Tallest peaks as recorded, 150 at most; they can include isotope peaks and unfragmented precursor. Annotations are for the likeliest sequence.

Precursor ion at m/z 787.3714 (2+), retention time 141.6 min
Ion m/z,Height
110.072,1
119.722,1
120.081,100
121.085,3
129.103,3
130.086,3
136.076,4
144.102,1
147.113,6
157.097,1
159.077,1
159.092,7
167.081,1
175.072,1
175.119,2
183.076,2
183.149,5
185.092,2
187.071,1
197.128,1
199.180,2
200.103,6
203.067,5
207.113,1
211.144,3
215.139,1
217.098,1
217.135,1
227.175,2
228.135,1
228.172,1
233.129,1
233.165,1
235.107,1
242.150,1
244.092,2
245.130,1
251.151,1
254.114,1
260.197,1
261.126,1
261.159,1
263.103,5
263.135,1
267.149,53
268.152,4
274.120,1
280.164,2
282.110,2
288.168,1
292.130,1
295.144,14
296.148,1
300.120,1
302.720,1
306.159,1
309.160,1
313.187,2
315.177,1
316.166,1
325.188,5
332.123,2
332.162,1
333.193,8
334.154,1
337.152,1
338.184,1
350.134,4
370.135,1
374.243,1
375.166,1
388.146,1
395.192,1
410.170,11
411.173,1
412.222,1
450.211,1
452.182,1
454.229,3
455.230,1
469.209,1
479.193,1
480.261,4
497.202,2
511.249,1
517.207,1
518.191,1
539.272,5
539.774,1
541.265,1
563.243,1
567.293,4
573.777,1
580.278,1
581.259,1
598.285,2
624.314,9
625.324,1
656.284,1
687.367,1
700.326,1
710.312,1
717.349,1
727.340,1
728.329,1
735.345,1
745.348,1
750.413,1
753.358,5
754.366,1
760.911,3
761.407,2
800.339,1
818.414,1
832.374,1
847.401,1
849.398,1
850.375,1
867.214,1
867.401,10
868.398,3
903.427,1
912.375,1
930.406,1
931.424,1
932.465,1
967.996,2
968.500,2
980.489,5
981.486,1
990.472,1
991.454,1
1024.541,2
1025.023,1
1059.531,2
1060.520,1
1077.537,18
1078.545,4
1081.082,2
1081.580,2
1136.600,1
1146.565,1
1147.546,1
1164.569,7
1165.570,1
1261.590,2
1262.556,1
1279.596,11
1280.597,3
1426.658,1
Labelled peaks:
y1 +K: 147.113
y2 +W: 333.193
y3 +F: 480.261
y4 +S: 567.293
y5 +G: 624.314
y6 +E: 753.358
y7 +N: 867.401
y8 +L: 980.489
y9 +P: 1077.537
y9²⁺: 539.272
y10 +S: 1164.569
y11 +D: 1279.596
y12 +F: 1426.658
b2 +FF: 295.144
b3 +D: 410.170
b4 +S: 497.202
y1-H2O: 129.103
y1-NH3: 130.086
y2-NH3: 316.166
y6-H2O: 735.345
y7-NH3: 850.375
y9-H2O: 1059.531
y9-NH3: 1060.520
y10-H2O: 1146.565
y10-NH3: 1147.546
y10-H2O²⁺: 573.777
y11-H2O: 1261.590
b4-H2O: 479.193
a2: 267.149
a4: 469.209
int SP-CO: 157.097
int EG-CO: 159.077
int SP-H2O: 167.081
int DS-CO: 175.072
int PL-CO: 183.149
int SP: 185.092
int EG: 187.071
int DS: 203.067
int SF-CO: 207.113
int PL: 211.144
int SF-H2O: 217.098
int LN: 228.135
int SF: 235.107
int NE: 244.092
int FD: 263.103
int GSF-H2O: 274.120
int DSP-H2O: 282.110
int GSF: 292.130
int DSP: 300.120
int FW-CO: 306.159
int PLN: 325.188
int FDS-H2O: 332.123
int FW: 334.154
int FDS: 350.134
int NEGS: 388.146
int SPLN: 412.222
int PLNE: 454.229
int PLNEG: 511.249
int PLNEGS: 598.285
imm. F: 120.081
imm. W: 159.092
imm. F 13C: 121.085
a2 13C: 268.152
b2 13C: 296.148
b3 13C: 411.173
int PLNE 13C: 455.230
y9²⁺ 13C: 539.774
y6 13C: 754.366
y7 13C: 868.398
y8 13C: 981.486
y9 13C: 1078.545
y10 13C: 1165.570
y11 13C: 1280.597
Possible identities:
#1 FFDSPLNEGSFWK (99%)
Molecular formula: C76H100N16O21
Theoretical neutral mass: 1572.7249 Da
Explained intensity: 81%
Bond coverage: 12 of 12
Protein match: Complex I-B14.7 (nduf-11, Q17512)
Taxon: Caenorhabditis elegans
Observed mass: 1572.728 Da
Residues whose order the peaks leave open: none

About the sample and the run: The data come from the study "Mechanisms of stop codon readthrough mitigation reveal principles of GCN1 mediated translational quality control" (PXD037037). Organisms in this study: Caenorhabditis elegans and Homo sapiens. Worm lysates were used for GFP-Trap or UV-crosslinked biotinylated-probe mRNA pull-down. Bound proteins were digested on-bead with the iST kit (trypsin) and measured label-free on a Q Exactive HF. The peptides result from digestion with trypsin. Fragmentation was carried out by HCD, with Q Exactive HF as the instrument.